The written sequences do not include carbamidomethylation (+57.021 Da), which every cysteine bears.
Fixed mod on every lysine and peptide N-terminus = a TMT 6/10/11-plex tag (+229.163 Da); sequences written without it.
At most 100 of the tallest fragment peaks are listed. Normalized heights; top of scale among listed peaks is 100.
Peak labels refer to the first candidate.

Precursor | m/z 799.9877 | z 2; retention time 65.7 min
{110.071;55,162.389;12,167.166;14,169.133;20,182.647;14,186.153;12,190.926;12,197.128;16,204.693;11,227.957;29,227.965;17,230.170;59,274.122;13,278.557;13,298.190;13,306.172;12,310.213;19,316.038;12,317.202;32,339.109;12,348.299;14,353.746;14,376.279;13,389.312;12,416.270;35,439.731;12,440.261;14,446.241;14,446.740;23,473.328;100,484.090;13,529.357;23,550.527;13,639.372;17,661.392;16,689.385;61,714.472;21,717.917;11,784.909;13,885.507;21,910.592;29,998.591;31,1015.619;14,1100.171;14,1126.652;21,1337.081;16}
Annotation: 376.279 (y1) | 473.328 (y2) | 714.472 (y4) | 910.592 (y6) | 317.202 (b1) | 416.270 (b2) | 529.357 (b3) | 689.385 (b4) | 885.507 (b6) | 998.591 (b7) | 1126.652 (b8) | 661.392 (a4) | 310.213 (internal PVL) | 230.170 (tag ion)
Putative peptide: SVLCPVLQPK, 0.99
PTMs: only the fixed ones
Formula: C67[13C]8H129N15[15N]2O18S
Cleavages seen: 8 of 9
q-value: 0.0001
Source protein: Ras-related protein Rac1 (Rac1, P40792)
Location: 175-184

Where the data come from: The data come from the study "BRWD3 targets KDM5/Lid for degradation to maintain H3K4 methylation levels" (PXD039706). Sample origin: Drosophila melanogaster. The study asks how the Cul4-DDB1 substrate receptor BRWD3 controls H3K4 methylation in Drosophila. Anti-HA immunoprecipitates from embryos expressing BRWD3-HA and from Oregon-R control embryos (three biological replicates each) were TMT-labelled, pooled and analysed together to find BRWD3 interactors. The sample: material: embryos; time: 18-24 h after egg laying; extract: anti-HA immunoprecipitation; mixed conditions: BRWD3-HA IP and Oregon-R control IP, 3 replicates each. The enzyme used for digestion was trypsin. Spectra were acquired by HCD fragmentation; the instrument was Orbitrap Fusion.